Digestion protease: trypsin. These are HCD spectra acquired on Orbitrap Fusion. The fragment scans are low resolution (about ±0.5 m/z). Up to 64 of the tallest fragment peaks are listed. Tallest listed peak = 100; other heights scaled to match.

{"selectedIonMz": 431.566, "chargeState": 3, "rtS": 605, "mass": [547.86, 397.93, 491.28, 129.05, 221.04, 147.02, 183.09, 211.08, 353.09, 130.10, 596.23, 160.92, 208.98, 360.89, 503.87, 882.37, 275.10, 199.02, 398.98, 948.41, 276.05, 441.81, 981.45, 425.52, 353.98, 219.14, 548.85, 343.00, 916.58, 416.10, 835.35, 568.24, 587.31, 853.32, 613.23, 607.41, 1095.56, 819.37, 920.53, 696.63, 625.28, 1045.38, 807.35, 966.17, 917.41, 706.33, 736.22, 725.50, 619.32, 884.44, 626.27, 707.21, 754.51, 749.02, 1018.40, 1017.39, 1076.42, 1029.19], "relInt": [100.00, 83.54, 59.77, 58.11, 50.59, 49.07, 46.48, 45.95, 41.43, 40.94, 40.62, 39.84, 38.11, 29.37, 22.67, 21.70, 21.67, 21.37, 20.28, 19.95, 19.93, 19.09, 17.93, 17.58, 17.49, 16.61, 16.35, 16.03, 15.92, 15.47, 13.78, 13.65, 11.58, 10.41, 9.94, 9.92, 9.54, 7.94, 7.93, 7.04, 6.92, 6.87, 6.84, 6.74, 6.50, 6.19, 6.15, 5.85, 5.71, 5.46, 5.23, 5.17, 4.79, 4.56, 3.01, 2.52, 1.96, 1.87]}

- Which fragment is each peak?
  147.02: y1 +K
276.05: y2 +E
625.28: y5 +EGY
882.37: y7 +TR
441.81: y7++
981.45: y8 +V
491.28: y8++
547.86: y9++ +L
596.23: y10++ +P
397.93: y10+++
199.02: b2 +TP
1017.39: b9
129.05: y1-H2O
587.31: y10-H2O++
425.52: precursor-H2O+++

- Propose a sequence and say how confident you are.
  TPLVTREGYEK (0.99)

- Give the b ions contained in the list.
  b2 and b9.

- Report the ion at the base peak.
  mz=547.86; ion=y9++; description=the last 9 residues (LVTREGYEK), charge 2+